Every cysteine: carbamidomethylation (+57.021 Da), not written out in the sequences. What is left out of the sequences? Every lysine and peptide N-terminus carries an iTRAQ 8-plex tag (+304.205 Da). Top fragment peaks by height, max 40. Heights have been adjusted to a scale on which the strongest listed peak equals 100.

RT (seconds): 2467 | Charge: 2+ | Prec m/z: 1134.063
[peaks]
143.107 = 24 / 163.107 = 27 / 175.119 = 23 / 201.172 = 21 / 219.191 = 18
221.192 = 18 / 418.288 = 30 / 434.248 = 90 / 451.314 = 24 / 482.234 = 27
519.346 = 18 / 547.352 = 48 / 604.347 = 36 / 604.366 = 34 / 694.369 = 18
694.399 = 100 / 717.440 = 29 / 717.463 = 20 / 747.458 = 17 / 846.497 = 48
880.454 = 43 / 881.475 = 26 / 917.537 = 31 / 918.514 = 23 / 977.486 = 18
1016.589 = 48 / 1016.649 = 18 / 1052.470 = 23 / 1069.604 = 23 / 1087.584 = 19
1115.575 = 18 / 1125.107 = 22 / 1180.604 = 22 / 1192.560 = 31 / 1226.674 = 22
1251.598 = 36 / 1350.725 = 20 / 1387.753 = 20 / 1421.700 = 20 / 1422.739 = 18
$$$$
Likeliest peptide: ELGIEAVAQGDADLVSYGR, probability 0.99
PTMs: only the fixed ones
Formula: C91[13C]7H159N26[15N]O34
Theoretical neutral mass: 2266.1748 Da
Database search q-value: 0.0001
Species: Arachis hypogaea
Fragment annotation: y1+ = 175.119, y4+ = 482.234, y6+ = 694.399, y8+ = 880.454, y12+ = 1251.598, y14+ = 1421.700, b1+ = 434.248, b3+ = 604.366, b4+ = 717.440, b5+ = 846.497, b6+ = 917.537, b7+ = 1016.589, b11+ = 1387.753, y9-H2O+ = 977.486, b8-H2O+ = 1069.604, a2+ = 519.346, parent-H2O++ = 1125.107

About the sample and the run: Organism of origin: Arachis hypogaea. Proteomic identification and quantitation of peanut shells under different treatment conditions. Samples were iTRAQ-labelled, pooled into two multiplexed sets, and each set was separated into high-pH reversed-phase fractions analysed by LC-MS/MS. Recorded for this sample: run type: fraction series; material: shell; extract: high-pH reversed-phase peptide fraction; itraq channels: mixed treatment conditions. Proteolysis: trypsin. Instrument of acquisition: TripleTOF 5600.